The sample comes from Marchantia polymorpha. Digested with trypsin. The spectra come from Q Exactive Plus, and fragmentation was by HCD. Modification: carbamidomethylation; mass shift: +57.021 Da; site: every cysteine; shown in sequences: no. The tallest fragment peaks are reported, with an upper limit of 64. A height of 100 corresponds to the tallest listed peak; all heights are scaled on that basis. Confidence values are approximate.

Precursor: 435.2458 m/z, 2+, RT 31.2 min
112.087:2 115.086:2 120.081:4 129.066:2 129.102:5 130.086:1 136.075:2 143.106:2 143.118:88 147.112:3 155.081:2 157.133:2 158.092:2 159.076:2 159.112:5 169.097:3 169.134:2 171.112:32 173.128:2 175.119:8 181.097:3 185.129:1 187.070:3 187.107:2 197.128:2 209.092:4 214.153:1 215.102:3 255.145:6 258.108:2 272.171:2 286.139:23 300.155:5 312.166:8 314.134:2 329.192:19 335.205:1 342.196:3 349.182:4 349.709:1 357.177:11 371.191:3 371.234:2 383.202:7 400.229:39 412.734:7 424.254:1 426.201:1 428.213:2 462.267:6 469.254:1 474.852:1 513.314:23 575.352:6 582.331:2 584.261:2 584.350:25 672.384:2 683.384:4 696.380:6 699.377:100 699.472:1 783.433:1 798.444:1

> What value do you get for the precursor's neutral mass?
It is 868.477 Da, since (m/z − 1.00728) × 2 gives that value.

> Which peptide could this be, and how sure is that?
AVDAIAGPR
Reliability: confident

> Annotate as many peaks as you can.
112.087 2 Imm-R-NH3
115.086 2 ?
120.081 4 ?
129.066 2 int AG
129.102 5 ?
130.086 1 ?
136.075 2 ?
143.106 2 ?
143.118 88 a2
147.112 3 ?
155.081 2 int GP
157.133 2 int AI-CO
158.092 2 y1-NH3
159.076 2 int DA-CO
159.112 5 ?
169.097 3 ?
169.134 2 ?
171.112 32 b2
173.128 2 ?
175.119 8 y1
181.097 3 ?
185.129 1 int AI
187.070 3 int DA
187.107 2 int VD-CO
197.128 2 ?
209.092 4 ?
214.153 1 ?
215.102 3 int VD
255.145 6 y2-NH3
258.108 2 ?
272.171 2 y2
286.139 23 b3
300.155 5 int DAI
312.166 8 y3-NH3
314.134 2 ?
329.192 19 y3
335.205 1 ?
342.196 3 ?
349.182 4 ?
349.709 1 ?
357.177 11 b4
371.191 3 int DAIA
371.234 2 ?
383.202 7 y4-NH3
400.229 39 y4
412.734 7 ?
424.254 1 ?
426.201 1 ?
428.213 2 ?
462.267 6 ?
469.254 1 ?
474.852 1 ?
513.314 23 y5
575.352 6 ?
582.331 2 ?
584.261 2 ?
584.350 25 y6
672.384 2 ?
683.384 4 ?
696.380 6 ?
699.377 100 y7
699.472 1 ?
783.433 1 ?
798.444 1 y8

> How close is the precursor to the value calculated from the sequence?
Referenced to the computed m/z of 435.2456, the error is +0.4 ppm.

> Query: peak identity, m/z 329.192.
m/z 329.192 is due to y3, that is, the last 3 residues (GPR), charge 1+.